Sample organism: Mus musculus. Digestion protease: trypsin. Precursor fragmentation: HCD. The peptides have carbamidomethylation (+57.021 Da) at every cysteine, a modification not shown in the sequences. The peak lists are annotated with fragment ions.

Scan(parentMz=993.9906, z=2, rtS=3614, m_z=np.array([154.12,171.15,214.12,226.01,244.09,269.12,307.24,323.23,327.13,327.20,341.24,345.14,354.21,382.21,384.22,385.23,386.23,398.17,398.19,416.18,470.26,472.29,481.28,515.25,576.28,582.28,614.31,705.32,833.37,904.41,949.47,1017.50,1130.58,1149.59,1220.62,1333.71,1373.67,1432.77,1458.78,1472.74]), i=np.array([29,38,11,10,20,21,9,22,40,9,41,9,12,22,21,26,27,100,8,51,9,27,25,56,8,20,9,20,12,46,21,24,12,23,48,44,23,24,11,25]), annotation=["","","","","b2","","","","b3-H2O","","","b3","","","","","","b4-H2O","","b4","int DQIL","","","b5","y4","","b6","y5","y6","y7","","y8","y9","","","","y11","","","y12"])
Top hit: (carb)-EATAVVDQILAQEENWK
P(correct): 0.90
Modifications: carbamylation on the N-terminus
Monoisotopic mass: 1985.9694 Da
Matched intensity: 46%
Backbone bonds with an ion: 11 of 16
Species: Mus musculus
Residues the ladder does not order: E1-A2, D7-Q8, E14-K17